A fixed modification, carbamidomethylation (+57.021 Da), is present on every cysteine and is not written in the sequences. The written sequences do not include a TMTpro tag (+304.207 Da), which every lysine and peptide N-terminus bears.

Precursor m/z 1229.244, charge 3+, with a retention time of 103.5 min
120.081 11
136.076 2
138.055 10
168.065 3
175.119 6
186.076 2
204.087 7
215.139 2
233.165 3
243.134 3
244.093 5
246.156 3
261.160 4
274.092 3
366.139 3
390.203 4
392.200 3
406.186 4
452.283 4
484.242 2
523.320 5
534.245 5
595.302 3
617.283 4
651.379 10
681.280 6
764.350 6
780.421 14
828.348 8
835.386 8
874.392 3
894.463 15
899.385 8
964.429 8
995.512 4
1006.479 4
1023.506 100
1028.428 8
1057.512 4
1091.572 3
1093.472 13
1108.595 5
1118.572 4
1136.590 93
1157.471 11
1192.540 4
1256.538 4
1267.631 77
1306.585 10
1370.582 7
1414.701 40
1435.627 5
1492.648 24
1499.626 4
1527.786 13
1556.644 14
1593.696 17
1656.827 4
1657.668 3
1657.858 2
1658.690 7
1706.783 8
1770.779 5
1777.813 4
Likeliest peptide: FAQENELMFLETSALTGENVEEAFM[+15.9949]QCAR [99%]
PTMs: oxidation on M25
Calculated mass: 3684.7071 Da
Share of listed intensity explained: 92%
Bond coverage: 25 of 28
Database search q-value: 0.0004
Taxon: Rattus norvegicus
Order not fixed by the main ion series: T12-A14, L15-T16
Assignments: 1023.51 b6, 1136.59 b7, 1267.63 b8, 1414.70 b9, 1492.65 y13-CH4SO, 1593.70 y14-CH4SO, 894.46 b5, 1556.64 y13, 780.42 b4, 1527.79 b10, 1093.47 y9-CH4SO, 1157.47 y9, 120.08 immonium F, 651.38 b3, 1306.59 y11-CH4SO, 899.39 y7, 1028.43 y8, 835.39 y7-CH4SO, 828.35 y6, 964.43 y8-CH4SO, 1706.78 y15-CH4SO, 1370.58 y11, 681.28 y5, 764.35 y6-CH4SO, 175.12 y1, 523.32 b2, 1108.60 a7, 534.25 y4, 244.09 internal-EN, 1435.63 y12-CH4SO, 1770.78 y15, 452.28 b1, 1256.54 y10, 390.20 internal-FLE, 995.51 a6, 1656.83 b11, 1118.57 b7-H2O, 1192.54 y10-CH4SO, 1006.48 b6-NH3, 261.16 internal-FL, 617.28 y5-CH4SO, 1499.63 y12, 406.19 y3, 1777.81 y16-CH4SO, 243.13 internal-EL, 246.16 y2, 392.20 internal-LMF, 233.17 internal-FL-CO, 215.14 internal-LT

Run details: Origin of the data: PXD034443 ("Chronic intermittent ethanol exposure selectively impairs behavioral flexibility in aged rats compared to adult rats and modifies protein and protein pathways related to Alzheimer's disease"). The sample material stems from Rattus norvegicus. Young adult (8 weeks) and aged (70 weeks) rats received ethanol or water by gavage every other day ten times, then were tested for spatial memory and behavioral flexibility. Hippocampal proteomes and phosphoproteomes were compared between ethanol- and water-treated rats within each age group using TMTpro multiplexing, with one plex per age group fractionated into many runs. Recorded for this sample: material: hippocampus; time: young adult (8 weeks old at start); tmt mix: ethanol gavage and water gavage rats; fraction: 18. Digestion enzyme: trypsin. Instrument for these spectra: Q Exactive HF.